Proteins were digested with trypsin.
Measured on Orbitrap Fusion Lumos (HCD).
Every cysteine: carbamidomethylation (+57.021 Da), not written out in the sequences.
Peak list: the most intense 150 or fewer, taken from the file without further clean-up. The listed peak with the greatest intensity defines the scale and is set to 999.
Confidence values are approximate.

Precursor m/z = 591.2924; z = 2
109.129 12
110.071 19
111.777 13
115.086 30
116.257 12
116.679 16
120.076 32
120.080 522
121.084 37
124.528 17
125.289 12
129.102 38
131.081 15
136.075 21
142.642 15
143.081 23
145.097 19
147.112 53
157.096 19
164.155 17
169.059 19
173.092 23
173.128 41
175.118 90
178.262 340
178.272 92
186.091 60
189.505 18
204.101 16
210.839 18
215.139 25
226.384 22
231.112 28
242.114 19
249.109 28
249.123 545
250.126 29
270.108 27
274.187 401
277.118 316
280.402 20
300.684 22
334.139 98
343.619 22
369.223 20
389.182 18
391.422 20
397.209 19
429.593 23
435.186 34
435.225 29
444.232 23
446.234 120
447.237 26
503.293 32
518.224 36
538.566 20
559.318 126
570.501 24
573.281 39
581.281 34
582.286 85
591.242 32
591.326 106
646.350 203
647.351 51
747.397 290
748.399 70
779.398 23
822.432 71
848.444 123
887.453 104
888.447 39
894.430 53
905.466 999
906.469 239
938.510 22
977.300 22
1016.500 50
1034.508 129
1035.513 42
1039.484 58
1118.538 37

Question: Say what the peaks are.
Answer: 120.08 -> imm(F) | 121.08 -> imm(F) 13C | 175.12 -> y1 | 249.12 -> a2 | 250.13 -> a2 13C | 274.19 -> y2 | 277.12 -> b2 | 334.14 -> b3 | 435.19 -> b4 | 444.23 -> y9-H2O 2+ | 446.23 -> y4 | 447.24 -> y4 13C | 518.22 -> b5-H2O | 559.32 -> y5 | 582.29 -> precursor-H2O 2+ | 646.35 -> y6 | 647.35 -> y6 13C | 747.40 -> y7 | 748.40 -> y7 13C | 848.44 -> y8 | 887.45 -> y9-H2O | 905.47 -> y9 | 906.47 -> y9 13C | 1016.50 -> y10-H2O | 1034.51 -> y10 | 1035.51 -> y10 13C

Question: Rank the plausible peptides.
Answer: FEGTTSLGDVR
Probability: 0.99

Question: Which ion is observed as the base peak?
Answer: The annotation at m/z 905.466 is y9, which stands for the last 9 residues (GTTSLGDVR), charge 1+.

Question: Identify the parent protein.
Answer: VPS26 retromer complex component B (VPS26B, A0A096N4Y0, Papio anubis), residues 314 to 324.